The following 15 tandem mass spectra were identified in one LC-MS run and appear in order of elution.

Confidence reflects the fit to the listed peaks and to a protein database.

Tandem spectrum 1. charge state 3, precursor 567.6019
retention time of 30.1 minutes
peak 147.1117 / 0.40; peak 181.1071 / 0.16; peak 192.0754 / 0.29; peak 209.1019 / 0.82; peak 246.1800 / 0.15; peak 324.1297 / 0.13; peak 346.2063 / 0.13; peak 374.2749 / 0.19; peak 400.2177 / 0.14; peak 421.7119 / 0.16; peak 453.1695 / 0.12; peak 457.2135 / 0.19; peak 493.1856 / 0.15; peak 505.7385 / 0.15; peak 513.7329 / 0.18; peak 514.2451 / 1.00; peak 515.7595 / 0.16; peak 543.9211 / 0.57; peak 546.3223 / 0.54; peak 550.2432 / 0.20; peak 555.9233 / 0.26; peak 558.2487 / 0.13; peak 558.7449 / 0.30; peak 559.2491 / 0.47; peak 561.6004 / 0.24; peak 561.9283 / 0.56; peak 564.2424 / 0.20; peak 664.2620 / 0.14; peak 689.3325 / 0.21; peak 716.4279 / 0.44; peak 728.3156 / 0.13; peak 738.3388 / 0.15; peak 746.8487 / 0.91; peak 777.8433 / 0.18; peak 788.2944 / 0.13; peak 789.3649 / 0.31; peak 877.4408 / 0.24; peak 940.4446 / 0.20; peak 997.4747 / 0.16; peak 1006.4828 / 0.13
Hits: {"AHDEKNEC[+58.0055]GIGDKVK": "90%"}
Taxon: Enterocloster hominis
Matched peaks: 147.1117 [y1+ +K], 246.1800 [y2+ +V], 374.2749 [y3+ +K], 546.3223 [y5+ +GD], 716.4279 [y7+ +GI], 877.4408 [y8+ +C[+58.0055]], 1006.4828 [y9+ +E], 689.3325 [y12++ +EKN], 746.8487 [y13++ +D], 543.9211 [y14+++ +H], 209.1019 [b2+ +AH], 324.1297 [b3+ +D], 453.1695 [b4+ +E], 493.1856 [b8++], 664.2620 [b12++], 728.3156 [b13++ +K], 777.8433 [b14++ +V], 738.3388 [y13-NH3++], 564.2424 [b5-NH3+], 181.1071 [a2+], 561.6004 [parent-H2O+++], 561.9283 [parent-NH3+++], 400.2177 [internal GDKV]

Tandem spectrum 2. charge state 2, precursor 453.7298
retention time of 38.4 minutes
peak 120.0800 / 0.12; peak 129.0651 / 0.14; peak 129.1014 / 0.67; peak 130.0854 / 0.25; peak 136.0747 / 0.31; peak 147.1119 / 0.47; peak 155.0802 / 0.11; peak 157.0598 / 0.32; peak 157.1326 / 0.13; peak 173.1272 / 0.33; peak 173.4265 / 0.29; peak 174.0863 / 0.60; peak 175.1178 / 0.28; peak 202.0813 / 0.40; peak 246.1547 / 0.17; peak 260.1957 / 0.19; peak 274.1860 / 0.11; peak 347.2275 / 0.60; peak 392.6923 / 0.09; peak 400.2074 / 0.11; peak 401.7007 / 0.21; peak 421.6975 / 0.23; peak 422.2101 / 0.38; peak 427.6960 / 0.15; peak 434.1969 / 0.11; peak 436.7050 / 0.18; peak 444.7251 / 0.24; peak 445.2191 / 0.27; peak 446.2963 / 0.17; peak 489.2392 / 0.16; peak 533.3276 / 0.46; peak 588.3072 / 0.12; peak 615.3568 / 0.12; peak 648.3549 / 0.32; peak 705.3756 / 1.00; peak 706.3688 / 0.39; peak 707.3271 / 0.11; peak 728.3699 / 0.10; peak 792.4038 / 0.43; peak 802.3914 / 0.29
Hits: {"NSGDSVSLK": "99%"}
Intensity explained: 55%; Cleavages seen: 8 of 8; Taxon: Enterocloster citroniae
Matched peaks: 147.1119 [y1+ +K], 260.1957 [y2+ +L], 347.2275 [y3+ +S], 446.2963 [y4+ +V], 533.3276 [y5+ +S], 648.3549 [y6+ +D], 705.3756 [y7+ +G], 792.4038 [y8+ +S], 202.0813 [b2+ +NS], 129.1014 [y1-H2O+], 130.0854 [y1-NH3+], 174.0863 [a2+], 444.7251 [parent-H2O++], 445.2191 [parent-NH3++]

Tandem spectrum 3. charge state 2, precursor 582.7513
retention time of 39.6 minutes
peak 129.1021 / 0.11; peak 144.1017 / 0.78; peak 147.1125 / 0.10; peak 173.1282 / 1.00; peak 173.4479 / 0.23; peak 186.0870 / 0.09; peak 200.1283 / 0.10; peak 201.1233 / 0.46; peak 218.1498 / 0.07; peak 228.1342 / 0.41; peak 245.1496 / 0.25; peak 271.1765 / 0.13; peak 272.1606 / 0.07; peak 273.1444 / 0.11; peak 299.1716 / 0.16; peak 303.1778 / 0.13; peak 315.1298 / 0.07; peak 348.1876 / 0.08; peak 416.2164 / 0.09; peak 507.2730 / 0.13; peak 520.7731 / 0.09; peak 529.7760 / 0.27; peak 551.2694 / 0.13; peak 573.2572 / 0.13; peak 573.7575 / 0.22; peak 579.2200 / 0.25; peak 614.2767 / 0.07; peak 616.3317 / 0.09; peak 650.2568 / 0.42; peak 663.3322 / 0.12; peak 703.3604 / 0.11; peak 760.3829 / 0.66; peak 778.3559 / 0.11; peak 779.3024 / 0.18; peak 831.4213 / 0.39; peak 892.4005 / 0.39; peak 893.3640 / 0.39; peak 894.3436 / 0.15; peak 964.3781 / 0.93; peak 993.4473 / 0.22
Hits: {"TVANEAC[+58.0055]DAGR": "90%"}
Matched peaks: 303.1778 [y3+ +AGR], 579.2200 [y5+ +C[+58.0055]D], 650.2568 [y6+ +A], 779.3024 [y7+ +E], 964.3781 [y9+ +AN], 201.1233 [b2+ +TV], 272.1606 [b3+ +A], 173.1282 [a2+], 315.1298 [internal ANE]

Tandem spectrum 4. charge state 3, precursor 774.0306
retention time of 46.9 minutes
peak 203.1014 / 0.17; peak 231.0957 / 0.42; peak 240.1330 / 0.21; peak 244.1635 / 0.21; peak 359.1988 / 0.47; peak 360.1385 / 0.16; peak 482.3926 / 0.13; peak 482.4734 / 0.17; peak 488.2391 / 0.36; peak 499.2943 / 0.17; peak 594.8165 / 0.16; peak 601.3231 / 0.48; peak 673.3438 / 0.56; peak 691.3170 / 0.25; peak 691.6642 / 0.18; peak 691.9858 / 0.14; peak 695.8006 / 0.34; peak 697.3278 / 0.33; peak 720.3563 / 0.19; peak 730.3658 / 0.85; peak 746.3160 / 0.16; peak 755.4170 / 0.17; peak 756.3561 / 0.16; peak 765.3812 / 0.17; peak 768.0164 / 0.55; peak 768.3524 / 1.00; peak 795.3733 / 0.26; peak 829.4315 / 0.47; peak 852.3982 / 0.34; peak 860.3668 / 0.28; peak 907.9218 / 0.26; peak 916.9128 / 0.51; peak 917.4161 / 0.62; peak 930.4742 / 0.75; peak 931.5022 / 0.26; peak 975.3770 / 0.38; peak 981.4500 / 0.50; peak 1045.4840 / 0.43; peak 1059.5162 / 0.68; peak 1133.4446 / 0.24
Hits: {"TEEKENEDGTKETVEIEPSR": "99%"}
Intensity explained: 74%; Cleavages seen: 13 of 19
Matched peaks: 359.1988 [y3+ +PSR], 488.2391 [y4+ +E], 601.3231 [y5+ +I], 730.3658 [y6+ +E], 829.4315 [y7+ +V], 930.4742 [y8+ +T], 1059.5162 [y9+ +E], 673.3438 [y12++ +GTK], 795.3733 [y14++ +ED], 852.3982 [y15++ +N], 1045.4840 [y18++ +EKE], 697.3278 [y18+++], 231.0957 [b2+ +TE], 360.1385 [b3+ +E], 975.3770 [b8+], 1133.4446 [b10+ +GT], 695.8006 [b12++ +KE], 746.3160 [b13++ +T], 916.9128 [b16++ +VEI], 203.1014 [a2+], 768.0164 [parent-H2O+++], 768.3524 [parent-NH3+++], 917.4161 [b16++ 13C]

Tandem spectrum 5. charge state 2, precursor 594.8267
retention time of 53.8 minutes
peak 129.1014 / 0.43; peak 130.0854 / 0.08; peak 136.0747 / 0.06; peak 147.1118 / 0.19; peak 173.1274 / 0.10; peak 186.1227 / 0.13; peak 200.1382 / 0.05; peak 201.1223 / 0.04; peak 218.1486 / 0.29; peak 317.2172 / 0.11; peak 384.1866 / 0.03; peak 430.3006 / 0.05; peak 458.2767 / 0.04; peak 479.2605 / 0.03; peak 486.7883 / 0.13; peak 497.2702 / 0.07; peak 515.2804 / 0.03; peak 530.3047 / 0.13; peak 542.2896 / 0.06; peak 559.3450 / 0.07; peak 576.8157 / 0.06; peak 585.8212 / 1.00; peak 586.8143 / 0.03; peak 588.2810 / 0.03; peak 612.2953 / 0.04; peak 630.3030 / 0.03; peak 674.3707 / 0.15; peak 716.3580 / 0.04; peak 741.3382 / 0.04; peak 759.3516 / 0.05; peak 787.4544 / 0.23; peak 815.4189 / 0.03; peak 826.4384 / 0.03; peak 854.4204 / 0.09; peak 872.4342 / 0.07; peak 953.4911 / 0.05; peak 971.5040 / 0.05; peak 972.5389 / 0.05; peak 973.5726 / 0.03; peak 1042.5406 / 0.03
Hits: {"ESGKLDEIVAK": "99%"}
Intensity explained: 87%; Cleavages seen: 10 of 10; Taxon: [Clostridium] asparagiforme
Matched peaks: 147.1118 [y1+ +K], 218.1486 [y2+ +A], 317.2172 [y3+ +V], 430.3006 [y4+ +I], 559.3450 [y5+ +E], 674.3707 [y6+ +D], 787.4544 [y7+ +L], 458.2767 [y8++ +K], 486.7883 [y9++ +G], 530.3047 [y10++ +S], 515.2804 [b5+], 630.3030 [b6+ +D], 759.3516 [b7+ +E], 872.4342 [b8+ +I], 971.5040 [b9+ +V], 1042.5406 [b10+ +A], 129.1014 [y1-H2O+], 130.0854 [y1-NH3+], 200.1382 [y2-H2O+], 201.1223 [y2-NH3+], 384.1866 [b4-H2O+], 497.2702 [b5-H2O+], 612.2953 [b6-H2O+], 741.3382 [b7-H2O+], 854.4204 [b8-H2O+], 953.4911 [b9-H2O+], 585.8212 [parent-H2O++], 186.1227 [internal GK]

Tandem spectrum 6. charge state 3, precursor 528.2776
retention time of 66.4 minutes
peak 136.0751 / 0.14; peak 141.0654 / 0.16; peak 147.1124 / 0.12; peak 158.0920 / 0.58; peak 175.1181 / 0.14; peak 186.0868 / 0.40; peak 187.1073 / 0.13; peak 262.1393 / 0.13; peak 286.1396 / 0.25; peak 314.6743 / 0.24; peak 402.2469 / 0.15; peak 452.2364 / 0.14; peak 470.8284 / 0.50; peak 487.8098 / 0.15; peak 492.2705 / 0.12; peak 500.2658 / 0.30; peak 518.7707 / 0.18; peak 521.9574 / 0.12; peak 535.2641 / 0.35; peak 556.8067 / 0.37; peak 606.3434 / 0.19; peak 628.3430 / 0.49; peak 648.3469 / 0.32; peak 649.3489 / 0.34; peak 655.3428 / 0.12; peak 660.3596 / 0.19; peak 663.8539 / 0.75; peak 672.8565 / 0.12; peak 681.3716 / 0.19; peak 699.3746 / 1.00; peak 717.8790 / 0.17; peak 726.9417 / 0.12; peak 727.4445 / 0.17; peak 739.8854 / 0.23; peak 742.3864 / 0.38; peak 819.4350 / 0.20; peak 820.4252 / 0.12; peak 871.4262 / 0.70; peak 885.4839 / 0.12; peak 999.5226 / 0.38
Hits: {"NAADVIKENPELNR": "99%"}
Intensity explained: 59%; Cleavages seen: 10 of 13; Taxon: Enterocloster citroniae
Matched peaks: 175.1181 [y1+ +R], 402.2469 [y3+ +LN], 628.3430 [y5+ +PE], 314.6743 [y5++], 742.3864 [y6+ +N], 871.4262 [y7+ +E], 999.5226 [y8+ +K], 500.2658 [y8++], 556.8067 [y9++ +I], 606.3434 [y10++ +V], 663.8539 [y11++ +D], 699.3746 [y12++ +A], 186.0868 [b2+ +NA], 655.3428 [y11-NH3++], 158.0920 [a2+], 286.1396 [internal ADV]

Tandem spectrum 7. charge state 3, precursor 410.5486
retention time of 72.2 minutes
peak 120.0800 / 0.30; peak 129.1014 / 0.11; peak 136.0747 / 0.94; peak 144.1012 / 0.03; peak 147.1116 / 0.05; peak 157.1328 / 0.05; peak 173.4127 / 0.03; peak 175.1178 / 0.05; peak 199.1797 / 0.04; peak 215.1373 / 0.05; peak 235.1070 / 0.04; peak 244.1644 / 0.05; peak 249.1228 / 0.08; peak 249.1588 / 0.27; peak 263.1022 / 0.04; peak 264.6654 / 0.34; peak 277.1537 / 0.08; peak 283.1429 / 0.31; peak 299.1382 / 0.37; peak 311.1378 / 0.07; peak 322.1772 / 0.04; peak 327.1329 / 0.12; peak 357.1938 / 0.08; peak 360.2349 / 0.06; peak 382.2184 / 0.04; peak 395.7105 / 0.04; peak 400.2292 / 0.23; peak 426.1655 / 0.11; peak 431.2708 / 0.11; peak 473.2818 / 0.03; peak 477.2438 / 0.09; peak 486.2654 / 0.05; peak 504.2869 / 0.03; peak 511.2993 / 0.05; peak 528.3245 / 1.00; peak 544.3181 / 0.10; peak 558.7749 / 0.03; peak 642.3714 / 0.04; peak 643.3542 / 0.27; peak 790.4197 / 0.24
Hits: {"IYYFDPAGRK": "99%"}
Intensity explained: 84%; Cleavages seen: 8 of 9
Matched peaks: 147.1116 [y1+ +K], 360.2349 [y3+ +GR], 431.2708 [y4+ +A], 528.3245 [y5+ +P], 264.6654 [y5++], 643.3542 [y6+ +D], 322.1772 [y6++], 790.4197 [y7+ +F], 395.7105 [y7++], 477.2438 [y8++ +Y], 558.7749 [y9++ +Y], 277.1537 [b2+ +IY], 129.1014 [y1-H2O+], 511.2993 [y5-NH3+], 249.1588 [a2+], 235.1070 [internal FD-CO], 263.1022 [internal FD], 283.1429 [internal YF-CO], 299.1382 [internal YY-CO], 311.1378 [internal YF], 327.1329 [internal YY], 382.2184 [internal PAGR], 426.1655 [internal YFD], 120.0800 [F immonium], 136.0747 [Y immonium]

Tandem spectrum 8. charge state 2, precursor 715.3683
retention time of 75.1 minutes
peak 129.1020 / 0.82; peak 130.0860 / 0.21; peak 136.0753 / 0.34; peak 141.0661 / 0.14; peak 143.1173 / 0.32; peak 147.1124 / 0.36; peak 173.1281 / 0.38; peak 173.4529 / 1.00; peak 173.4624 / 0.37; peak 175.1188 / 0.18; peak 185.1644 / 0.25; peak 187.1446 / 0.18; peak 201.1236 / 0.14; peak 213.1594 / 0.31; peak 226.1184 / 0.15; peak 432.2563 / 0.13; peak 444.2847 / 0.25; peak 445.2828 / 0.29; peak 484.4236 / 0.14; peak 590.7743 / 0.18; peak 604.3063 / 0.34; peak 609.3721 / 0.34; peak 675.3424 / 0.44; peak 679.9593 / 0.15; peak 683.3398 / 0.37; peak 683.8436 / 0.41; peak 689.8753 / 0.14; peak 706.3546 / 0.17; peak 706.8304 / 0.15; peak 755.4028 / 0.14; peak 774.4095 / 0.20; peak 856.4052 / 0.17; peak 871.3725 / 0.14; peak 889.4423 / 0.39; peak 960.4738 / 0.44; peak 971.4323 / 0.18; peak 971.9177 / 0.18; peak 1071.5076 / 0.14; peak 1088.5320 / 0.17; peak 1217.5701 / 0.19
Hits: {"VLEQADVAGDIGSR": "99%"}
Intensity explained: 29%; Cleavages seen: 9 of 13; Taxon: Enterocloster hominis
Matched peaks: 175.1188 [y1+ +R], 432.2563 [y4+ +IGS], 604.3063 [y6+ +GD], 675.3424 [y7+ +A], 774.4095 [y8+ +V], 889.4423 [y9+ +D], 960.4738 [y10+ +A], 1088.5320 [y11+ +Q], 1217.5701 [y12+ +E], 213.1594 [b2+ +VL], 1071.5076 [y11-NH3+], 185.1644 [a2+]

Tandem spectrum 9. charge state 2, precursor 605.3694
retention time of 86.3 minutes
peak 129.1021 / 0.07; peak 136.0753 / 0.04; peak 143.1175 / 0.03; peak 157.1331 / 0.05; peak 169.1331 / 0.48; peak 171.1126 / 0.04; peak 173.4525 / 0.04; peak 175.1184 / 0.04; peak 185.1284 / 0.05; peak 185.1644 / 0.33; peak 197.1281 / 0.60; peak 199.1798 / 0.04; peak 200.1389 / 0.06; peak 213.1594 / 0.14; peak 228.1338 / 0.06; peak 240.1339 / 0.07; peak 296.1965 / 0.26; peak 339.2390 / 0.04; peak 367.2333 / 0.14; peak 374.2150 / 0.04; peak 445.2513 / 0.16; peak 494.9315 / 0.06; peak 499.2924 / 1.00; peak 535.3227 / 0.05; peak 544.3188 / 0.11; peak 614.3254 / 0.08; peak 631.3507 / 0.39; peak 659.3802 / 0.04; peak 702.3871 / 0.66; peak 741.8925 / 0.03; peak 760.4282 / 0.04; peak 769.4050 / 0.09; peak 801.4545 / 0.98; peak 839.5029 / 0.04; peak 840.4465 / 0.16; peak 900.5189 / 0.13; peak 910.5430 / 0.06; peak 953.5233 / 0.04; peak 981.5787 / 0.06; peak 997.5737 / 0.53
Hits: {"VIPVVASVAQAR": "99%"}
Intensity explained: 84%; Cleavages seen: 9 of 11; Taxon: Enterocloster hominis
Matched peaks: 175.1184 [y1+ +R], 374.2150 [y3+ +QA], 445.2513 [y4+ +A], 544.3188 [y5+ +V], 631.3507 [y6+ +S], 702.3871 [y7+ +A], 801.4545 [y8+ +V], 900.5189 [y9+ +V], 997.5737 [y10+ +P], 499.2924 [y10++], 213.1594 [b2+ +VI], 614.3254 [y6-NH3+], 185.1644 [a2+], 143.1175 [internal VA-CO], 169.1331 [internal PV-CO], 171.1126 [internal VA], 197.1281 [internal PV], 296.1965 [internal PVV], 367.2333 [internal PVVA]

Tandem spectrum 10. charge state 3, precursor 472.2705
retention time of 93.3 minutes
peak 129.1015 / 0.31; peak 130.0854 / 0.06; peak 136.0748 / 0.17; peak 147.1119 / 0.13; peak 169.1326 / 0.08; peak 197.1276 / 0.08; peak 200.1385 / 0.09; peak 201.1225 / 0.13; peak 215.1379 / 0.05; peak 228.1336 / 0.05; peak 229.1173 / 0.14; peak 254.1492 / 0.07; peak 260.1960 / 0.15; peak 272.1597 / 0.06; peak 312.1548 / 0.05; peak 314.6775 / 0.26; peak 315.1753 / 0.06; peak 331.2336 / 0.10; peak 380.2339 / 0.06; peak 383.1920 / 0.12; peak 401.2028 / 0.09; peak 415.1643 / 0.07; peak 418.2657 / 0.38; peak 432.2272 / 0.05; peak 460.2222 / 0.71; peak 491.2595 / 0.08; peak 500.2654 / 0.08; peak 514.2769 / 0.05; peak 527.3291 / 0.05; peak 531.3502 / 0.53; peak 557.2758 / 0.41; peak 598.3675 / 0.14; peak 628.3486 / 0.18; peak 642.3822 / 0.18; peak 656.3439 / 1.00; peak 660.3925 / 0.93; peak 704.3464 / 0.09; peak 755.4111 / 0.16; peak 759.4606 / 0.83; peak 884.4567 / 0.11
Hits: {"KLGC[+58.0055]PVVEISALK": "90%"}
Matched peaks: 147.1119 [y1+ +K], 260.1960 [y2+ +L], 331.2336 [y3+ +A], 418.2657 [y4+ +S], 531.3502 [y5+ +I], 660.3925 [y6+ +E], 759.4606 [y7+ +V], 380.2339 [y7++], 460.2222 [b4+], 557.2758 [b5+ +P], 656.3439 [b6+ +V], 755.4111 [b7+ +V], 884.4567 [b8+ +E], 129.1015 [y1-H2O+], 130.0854 [y1-NH3+], 201.1225 [y4-NH3++], 642.3822 [y6-H2O+], 432.2272 [a4+], 628.3486 [a6+], 169.1326 [internal PV-CO], 197.1276 [internal PV], 229.1173 [internal VE], 254.1492 [internal ISA-H2O], 272.1597 [internal ISA], 401.2028 [internal EISA], 415.1643 [internal GC[+58.0055]PV]

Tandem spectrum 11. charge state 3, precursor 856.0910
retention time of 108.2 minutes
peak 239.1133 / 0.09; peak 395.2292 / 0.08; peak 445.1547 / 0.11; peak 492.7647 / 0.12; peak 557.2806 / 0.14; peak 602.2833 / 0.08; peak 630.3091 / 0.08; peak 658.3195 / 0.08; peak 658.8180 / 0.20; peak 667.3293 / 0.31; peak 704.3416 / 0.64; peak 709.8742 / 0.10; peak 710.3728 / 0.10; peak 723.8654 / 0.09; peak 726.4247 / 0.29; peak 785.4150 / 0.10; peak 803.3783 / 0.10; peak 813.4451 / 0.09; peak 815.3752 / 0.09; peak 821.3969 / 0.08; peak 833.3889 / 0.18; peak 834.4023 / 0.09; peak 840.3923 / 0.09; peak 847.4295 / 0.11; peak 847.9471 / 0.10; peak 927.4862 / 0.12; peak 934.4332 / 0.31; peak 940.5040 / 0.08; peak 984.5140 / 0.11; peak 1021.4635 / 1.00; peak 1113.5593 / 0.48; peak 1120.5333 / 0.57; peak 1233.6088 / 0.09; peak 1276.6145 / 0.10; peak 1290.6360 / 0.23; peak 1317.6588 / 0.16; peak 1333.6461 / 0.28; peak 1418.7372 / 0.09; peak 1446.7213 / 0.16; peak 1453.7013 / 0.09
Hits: {"ALRGNTISNGEYGLVSTEPC[+58.0055]WIK": "90%"}
Taxon: Enterocloster citroniae
Matched peaks: 704.3416 [y5+], 833.3889 [y6+ +E], 934.4332 [y7+ +T], 1021.4635 [y8+ +S], 1120.5333 [y9+ +V], 1233.6088 [y10+ +L], 1290.6360 [y11+ +G], 1453.7013 [y12+ +Y], 726.4247 [b7+], 813.4451 [b8+ +S], 927.4862 [b9+ +N], 984.5140 [b10+ +G], 492.7647 [b10++], 1113.5593 [b11+ +E], 557.2806 [b11++], 1276.6145 [b12+ +Y], 1333.6461 [b13+ +G], 667.3293 [b13++], 1446.7213 [b14+ +L], 723.8654 [b14++], 815.3752 [y6-H2O+], 630.3091 [b12-NH3++], 658.3195 [b13-H2O++], 658.8180 [b13-NH3++], 1418.7372 [a14+], 445.1547 [internal PC[+58.0055]W]

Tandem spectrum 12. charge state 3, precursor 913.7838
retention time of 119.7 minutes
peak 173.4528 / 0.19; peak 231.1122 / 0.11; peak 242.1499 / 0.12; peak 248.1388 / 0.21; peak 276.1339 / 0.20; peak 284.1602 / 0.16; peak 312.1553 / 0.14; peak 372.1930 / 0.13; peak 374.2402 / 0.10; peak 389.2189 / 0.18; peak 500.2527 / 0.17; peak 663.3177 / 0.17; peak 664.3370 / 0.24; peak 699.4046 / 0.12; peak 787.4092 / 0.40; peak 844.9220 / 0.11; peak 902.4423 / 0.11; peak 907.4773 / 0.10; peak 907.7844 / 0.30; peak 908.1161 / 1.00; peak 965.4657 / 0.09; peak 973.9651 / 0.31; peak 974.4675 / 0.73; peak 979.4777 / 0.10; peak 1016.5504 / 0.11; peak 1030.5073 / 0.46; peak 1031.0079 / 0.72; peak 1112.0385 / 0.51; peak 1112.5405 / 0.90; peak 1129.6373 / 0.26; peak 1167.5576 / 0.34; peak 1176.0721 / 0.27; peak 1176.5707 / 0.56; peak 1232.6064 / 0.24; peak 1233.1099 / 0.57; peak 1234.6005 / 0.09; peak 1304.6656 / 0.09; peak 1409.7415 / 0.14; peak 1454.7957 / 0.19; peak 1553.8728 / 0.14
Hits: {"QFIQYLEEDNRPQVSLDVNFER": "90%"}
Intensity explained: 74%; Cleavages seen: 9 of 21; Taxon: [Clostridium] asparagiforme
Matched peaks: 664.3370 [y5+], 979.4777 [y8+ +SLD], 787.4092 [y13++], 844.9220 [y14++ +D], 973.9651 [y16++ +EE], 1030.5073 [y17++ +L], 1112.0385 [y18++ +Y], 1176.0721 [y19++ +Q], 1232.6064 [y20++ +I], 276.1339 [b2+ +QF], 389.2189 [b3+ +I], 1167.5576 [y19-NH3++], 372.1930 [b3-NH3+], 500.2527 [b4-NH3+], 663.3177 [b5-NH3+], 248.1388 [a2+], 907.7844 [parent-H2O+++], 908.1161 [parent-NH3+++], 242.1499 [internal IQ], 1031.0079 [y17++ 13C], 1112.5405 [y18++ 13C], 1176.5707 [y19++ 13C], 1233.1099 [y20++ 13C]

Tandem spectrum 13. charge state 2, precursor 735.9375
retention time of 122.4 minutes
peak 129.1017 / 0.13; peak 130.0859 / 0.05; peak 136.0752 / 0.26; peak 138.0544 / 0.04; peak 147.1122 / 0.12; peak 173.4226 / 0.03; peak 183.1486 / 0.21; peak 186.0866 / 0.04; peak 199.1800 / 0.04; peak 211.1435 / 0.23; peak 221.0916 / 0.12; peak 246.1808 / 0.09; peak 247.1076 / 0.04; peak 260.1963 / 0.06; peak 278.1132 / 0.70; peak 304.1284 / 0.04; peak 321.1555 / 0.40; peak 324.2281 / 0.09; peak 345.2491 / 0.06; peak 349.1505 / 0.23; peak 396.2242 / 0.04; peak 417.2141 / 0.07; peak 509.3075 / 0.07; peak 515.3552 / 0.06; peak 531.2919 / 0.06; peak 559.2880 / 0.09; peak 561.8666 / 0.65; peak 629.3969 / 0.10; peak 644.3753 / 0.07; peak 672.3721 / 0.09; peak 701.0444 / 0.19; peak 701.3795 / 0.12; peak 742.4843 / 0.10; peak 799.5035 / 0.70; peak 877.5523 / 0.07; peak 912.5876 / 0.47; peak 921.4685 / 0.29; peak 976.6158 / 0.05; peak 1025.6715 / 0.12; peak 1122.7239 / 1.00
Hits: {"YGGAPLLGLNGLVVK": "99%"}
Intensity explained: 84%; Cleavages seen: 12 of 14
Matched peaks: 147.1122 [y1+ +K], 246.1808 [y2+ +V], 345.2491 [y3+ +V], 515.3552 [y5+ +GL], 629.3969 [y6+ +N], 742.4843 [y7+ +L], 799.5035 [y8+ +G], 912.5876 [y9+ +L], 1025.6715 [y10+ +L], 1122.7239 [y11+ +P], 561.8666 [y11++], 221.0916 [b2+ +YG], 278.1132 [b3+ +G], 349.1505 [b4+ +A], 559.2880 [b6+ +PL], 672.3721 [b7+ +L], 129.1017 [y1-H2O+], 130.0859 [y1-NH3+], 321.1555 [a4+], 531.2919 [a6+], 644.3753 [a7+], 183.1486 [internal PL-CO], 186.0866 [internal GGA], 211.1435 [internal PL], 324.2281 [internal PLL], 136.0752 [Y immonium]

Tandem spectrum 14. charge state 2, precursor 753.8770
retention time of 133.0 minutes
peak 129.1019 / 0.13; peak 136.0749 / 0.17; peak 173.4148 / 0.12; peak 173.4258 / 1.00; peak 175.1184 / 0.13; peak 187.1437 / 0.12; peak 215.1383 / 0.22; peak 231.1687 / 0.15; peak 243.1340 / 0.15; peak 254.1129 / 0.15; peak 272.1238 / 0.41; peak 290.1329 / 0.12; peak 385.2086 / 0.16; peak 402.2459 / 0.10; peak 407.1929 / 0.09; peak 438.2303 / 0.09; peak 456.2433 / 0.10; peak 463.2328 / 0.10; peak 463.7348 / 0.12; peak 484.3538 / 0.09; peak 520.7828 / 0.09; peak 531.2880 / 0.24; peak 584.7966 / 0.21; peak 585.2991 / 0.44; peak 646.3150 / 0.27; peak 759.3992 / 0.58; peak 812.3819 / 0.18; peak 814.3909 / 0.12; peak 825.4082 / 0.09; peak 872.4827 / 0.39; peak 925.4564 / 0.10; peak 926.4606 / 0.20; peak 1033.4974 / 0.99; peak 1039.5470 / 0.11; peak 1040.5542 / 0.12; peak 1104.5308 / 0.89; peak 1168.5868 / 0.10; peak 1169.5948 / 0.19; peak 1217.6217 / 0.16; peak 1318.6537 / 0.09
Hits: {"STTLAC[+58.0055]IIDEINR": "90%"}
Matched peaks: 175.1184 [y1+ +R], 402.2459 [y3+ +IN], 531.2880 [y4+ +E], 646.3150 [y5+ +D], 759.3992 [y6+ +I], 872.4827 [y7+ +I], 1033.4974 [y8+ +C[+58.0055]], 1104.5308 [y9+ +A], 1217.6217 [y10+ +L], 290.1329 [b3+ +STT], 272.1238 [b3-H2O+], 385.2086 [b4-H2O+], 456.2433 [b5-H2O+], 187.1437 [internal TL-CO], 215.1383 [internal TL], 243.1340 [internal EI]

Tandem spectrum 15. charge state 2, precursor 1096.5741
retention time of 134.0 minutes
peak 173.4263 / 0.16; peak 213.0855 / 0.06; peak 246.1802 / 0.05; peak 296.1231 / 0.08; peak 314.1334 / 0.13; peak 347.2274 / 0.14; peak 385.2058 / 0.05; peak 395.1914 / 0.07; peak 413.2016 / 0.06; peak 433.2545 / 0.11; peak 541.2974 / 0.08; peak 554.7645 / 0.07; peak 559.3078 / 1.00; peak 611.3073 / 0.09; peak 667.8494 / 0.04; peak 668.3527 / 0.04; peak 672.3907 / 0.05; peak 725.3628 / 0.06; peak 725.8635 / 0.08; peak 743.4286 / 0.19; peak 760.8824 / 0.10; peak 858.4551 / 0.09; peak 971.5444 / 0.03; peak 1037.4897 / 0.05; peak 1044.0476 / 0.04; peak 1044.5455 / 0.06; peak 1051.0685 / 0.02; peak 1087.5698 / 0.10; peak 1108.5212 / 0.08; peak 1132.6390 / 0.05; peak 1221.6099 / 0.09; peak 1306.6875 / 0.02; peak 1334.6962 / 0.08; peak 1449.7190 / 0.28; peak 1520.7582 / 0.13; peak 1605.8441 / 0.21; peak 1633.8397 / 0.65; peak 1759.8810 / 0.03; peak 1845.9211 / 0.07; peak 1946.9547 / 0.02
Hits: {"LYRPFC[+58.0055]AQALIDAIPDTVK": "90%"}
Taxon: Enterocloster citroniae
Matched peaks: 246.1802 [y2+ +VK], 347.2274 [y3+ +T], 559.3078 [y5+ +PD], 672.3907 [y6+ +I], 743.4286 [y7+ +A], 858.4551 [y8+ +D], 971.5444 [y9+ +I], 1759.8810 [y16+], 433.2545 [b3+ +LYR], 1037.4897 [b8+], 1108.5212 [b9+ +A], 554.7645 [b9++], 1221.6099 [b10+ +L], 611.3073 [b10++], 1334.6962 [b11+ +I], 667.8494 [b11++], 1449.7190 [b12+ +D], 725.3628 [b12++], 1520.7582 [b13+ +A], 760.8824 [b13++], 1633.8397 [b14+ +I], 1845.9211 [b16+ +PD], 1946.9547 [b17+ +T], 541.2974 [y5-H2O+], 1306.6875 [a11+], 1605.8441 [a14+], 1087.5698 [parent-H2O++], 213.0855 [internal PD], 296.1231 [internal PDT-H2O], 314.1334 [internal PDT], 413.2016 [internal PDTV], 668.3527 [b11++ 13C], 725.8635 [b12++ 13C]

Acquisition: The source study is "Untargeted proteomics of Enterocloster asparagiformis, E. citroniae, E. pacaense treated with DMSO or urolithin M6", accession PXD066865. The digestion used trypsin. Acquisition was done on Orbitrap Fusion.